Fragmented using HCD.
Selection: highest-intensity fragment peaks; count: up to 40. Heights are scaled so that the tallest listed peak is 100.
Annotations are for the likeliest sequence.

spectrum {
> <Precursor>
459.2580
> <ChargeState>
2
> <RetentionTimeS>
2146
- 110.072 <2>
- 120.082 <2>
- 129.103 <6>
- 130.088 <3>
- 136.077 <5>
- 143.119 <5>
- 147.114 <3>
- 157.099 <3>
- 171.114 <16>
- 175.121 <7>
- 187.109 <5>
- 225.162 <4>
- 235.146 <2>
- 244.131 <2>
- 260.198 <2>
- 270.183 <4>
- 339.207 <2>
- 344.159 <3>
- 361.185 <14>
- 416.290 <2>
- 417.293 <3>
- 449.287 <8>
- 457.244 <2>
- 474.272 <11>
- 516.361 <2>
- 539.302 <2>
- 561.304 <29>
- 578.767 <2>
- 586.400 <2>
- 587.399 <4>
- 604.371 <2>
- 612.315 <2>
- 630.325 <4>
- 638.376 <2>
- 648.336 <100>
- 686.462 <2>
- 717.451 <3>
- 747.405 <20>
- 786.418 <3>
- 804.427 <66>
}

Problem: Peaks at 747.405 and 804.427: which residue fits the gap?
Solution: The spacing of 57.022 matches glycine (G), whose residue mass is 57.021.

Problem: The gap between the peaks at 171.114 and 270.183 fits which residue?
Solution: They sit 99.069 apart, and that matches valine (V) (residue mass 99.068).

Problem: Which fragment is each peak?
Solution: 175.12: y1, 361.19: y3, 474.27: y4, 561.30: y5, 648.34: y6, 747.41: y7, 804.43: y8, 171.11: b2, 270.18: b3, 344.16: y3-NH3, 457.24: y4-NH3, 630.33: y6-H2O, 786.42: y8-H2O, 339.21: b4-H2O, 143.12: a2, 129.10: internal GV-CO, 157.10: internal GV, 187.11: internal VS, 244.13: internal GVS

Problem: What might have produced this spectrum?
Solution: {"LGVSSLGER": "very strong"}

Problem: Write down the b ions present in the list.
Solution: b2 and b3.

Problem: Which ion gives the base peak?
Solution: The peak at m/z 648.336 comes from y6, that is, the last 6 residues (SSLGER), charge 1+.

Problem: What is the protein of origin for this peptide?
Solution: Deoxynucleoside triphosphate triphosphohydrolase SAMHD1 (SAMHD1, Q9Y3Z3), residues 89 to 97.